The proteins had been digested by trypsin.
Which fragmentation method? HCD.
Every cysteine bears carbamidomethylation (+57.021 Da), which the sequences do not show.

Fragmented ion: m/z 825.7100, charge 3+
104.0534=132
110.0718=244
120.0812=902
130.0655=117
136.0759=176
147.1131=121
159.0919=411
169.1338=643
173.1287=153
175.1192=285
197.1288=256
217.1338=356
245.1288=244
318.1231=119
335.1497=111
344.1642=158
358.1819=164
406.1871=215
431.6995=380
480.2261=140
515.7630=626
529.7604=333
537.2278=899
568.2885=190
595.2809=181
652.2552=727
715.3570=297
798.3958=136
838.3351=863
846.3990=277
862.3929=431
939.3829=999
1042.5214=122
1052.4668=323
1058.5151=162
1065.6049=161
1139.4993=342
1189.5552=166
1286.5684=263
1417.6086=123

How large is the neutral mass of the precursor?
It is 2474.108 Da, since (m/z − 1.00728) × 3 gives that value.

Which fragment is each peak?
175.1192 [y(1)+ +R] | 335.1497 [y(2)+ +C] | 406.1871 [y(3)+ +A] | 537.2278 [y(4)+ +M] | 652.2552 [y(5)+ +D] | 838.3351 [y(6)+ +W] | 939.3829 [y(7)+ +T] | 1052.4668 [y(8)+ +L] | 1139.4993 [y(9)+ +S] | 1286.5684 [y(10)+ +F] | 1417.6086 [y(11)+ +M] | 245.1288 [b(2)+ +PF] | 568.2885 [b(5)+ +VSH] | 715.3570 [b(6)+ +F] | 358.1819 [b(6)++] | 862.3929 [b(7)+ +M[Oxidation]] | 431.6995 [b(7)++] | 480.2261 [b(8)++ +P] | 1058.5151 [b(9)+ +V] | 529.7604 [b(9)++] | 1189.5552 [b(10)+ +M] | 595.2809 [b(10)++] | 318.1231 [y(2)-NH3+] | 798.3958 [b(7)-CH4SO+] | 217.1338 [a(2)+] | 169.1338 [internal PV-CO] | 197.1288 [internal PV] | 344.1642 [internal M[Oxidation]PV] | 104.0534 [imm. M] | 110.0718 [imm. H] | 120.0812 [imm. F] | 159.0919 [imm. W]

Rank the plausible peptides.
- PFVSHFM[Oxidation]PVMFSLTWDMACR, 0.99

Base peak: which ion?
The peak at m/z 939.3829 is assigned to y(7)+, which represents the last 7 residues (TWDMACR), charge 1+.